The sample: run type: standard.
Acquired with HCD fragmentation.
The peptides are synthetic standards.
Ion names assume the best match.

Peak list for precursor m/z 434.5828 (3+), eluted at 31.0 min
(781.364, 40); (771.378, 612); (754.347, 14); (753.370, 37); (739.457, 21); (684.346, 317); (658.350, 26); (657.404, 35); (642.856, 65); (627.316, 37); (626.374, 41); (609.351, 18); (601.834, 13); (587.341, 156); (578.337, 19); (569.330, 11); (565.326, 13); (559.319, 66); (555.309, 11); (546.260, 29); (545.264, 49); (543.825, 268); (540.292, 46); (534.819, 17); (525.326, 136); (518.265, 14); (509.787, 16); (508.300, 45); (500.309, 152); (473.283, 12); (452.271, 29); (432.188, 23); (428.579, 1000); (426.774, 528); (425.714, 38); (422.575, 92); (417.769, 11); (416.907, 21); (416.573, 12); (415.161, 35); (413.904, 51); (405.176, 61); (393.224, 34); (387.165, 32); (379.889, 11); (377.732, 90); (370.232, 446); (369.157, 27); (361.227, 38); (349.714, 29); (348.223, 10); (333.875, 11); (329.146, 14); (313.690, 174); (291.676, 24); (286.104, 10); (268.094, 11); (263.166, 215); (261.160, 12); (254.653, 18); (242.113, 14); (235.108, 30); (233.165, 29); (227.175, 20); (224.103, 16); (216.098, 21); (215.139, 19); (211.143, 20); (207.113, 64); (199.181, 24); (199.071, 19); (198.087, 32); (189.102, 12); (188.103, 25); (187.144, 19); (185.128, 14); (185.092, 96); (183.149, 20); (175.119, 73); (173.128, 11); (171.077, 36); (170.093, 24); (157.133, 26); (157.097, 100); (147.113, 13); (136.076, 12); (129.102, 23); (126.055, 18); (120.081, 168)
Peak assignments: y1 (175.119); y4 (525.326); y4 2+ (263.166); y5 (626.374); y5 2+ (313.690); y6 (739.457); y6 2+ (370.232); y7 2+ (426.774); y8 2+ (500.309); y8 3+ (333.875); y9 2+ (543.825); y10 2+ (587.341); b2 (216.098); y4-NH3 (508.300); y4-NH3 2+ (254.653); y5-NH3 (609.351); y6-H2O 2+ (361.227); y7-H2O 2+ (417.769); y9-H2O 2+ (534.819); y10-H2O 2+ (578.337); b2-H2O (198.087); b2-NH3 (199.071); b3-NH3 (286.104); b4-H2O (432.188); b5-NH3 (546.260); b6-H2O (658.350); b10-H2O 2+ (555.309); a2 (188.103); precursor-H2O 3+ (428.579); int(LT-CO) (187.144); int(IL-CO) (199.181); int(SF-CO) (207.113); int(LT) (215.139); int(IL) (227.175); int(FI-CO) (233.165); int(SF) (235.108); int(FI) (261.160); Imm-F (120.081)
Peptide call: QSSFILTPPRR (confident)
PTMs: none; Calculated monoisotopic mass: 1300.7252 Da; Share of listed intensity explained: 62%; Bonds covered: 8 of 10; Measured neutral mass: 1300.727 Da; Order taken from the database: P8-R10